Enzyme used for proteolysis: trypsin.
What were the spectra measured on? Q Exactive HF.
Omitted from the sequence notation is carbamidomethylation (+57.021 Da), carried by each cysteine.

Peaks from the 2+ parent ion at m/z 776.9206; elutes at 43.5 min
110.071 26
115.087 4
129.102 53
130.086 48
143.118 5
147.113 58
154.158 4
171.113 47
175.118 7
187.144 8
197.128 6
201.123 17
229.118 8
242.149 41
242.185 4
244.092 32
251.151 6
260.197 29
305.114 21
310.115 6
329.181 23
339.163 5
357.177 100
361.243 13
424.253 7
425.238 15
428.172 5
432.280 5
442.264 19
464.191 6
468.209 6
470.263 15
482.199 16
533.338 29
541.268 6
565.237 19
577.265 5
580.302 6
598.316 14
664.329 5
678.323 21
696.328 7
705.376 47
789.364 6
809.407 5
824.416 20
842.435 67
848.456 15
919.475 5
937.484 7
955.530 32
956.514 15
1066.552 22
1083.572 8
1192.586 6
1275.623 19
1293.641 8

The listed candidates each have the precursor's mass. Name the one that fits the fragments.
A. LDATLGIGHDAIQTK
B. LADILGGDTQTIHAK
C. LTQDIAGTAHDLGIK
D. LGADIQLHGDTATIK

Answer: D

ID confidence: 0.99
Annotation:
* 110.071 = H immonium
* 129.102 = y1-H2O
* 130.086 = y1-NH3
* 143.118 = a2
* 147.113 = y1
* 171.113 = b2
* 201.123 = DI-CO internal
* 229.118 = DI internal
* 242.149 = b3
* 242.185 = y2-H2O
* 244.092 = GAD internal
* 251.151 = LH internal
* 260.197 = y2
* 310.115 = HGD internal
* 329.181 = a4
* 339.163 = b4-H2O
* 357.177 = b4
* 361.243 = y3
* 432.280 = y4
* 442.264 = a5
* 470.263 = b5
* 533.338 = y5
* 580.302 = b6-H2O
* 598.316 = b6
* 705.376 = y7
* 824.416 = y8-H2O
* 842.435 = y8
* 848.456 = b8
* 955.530 = y9
* 1066.552 = y10-NH3
* 1083.572 = y10
* 1192.586 = b12
* 1275.623 = b13-H2O
* 1293.641 = b13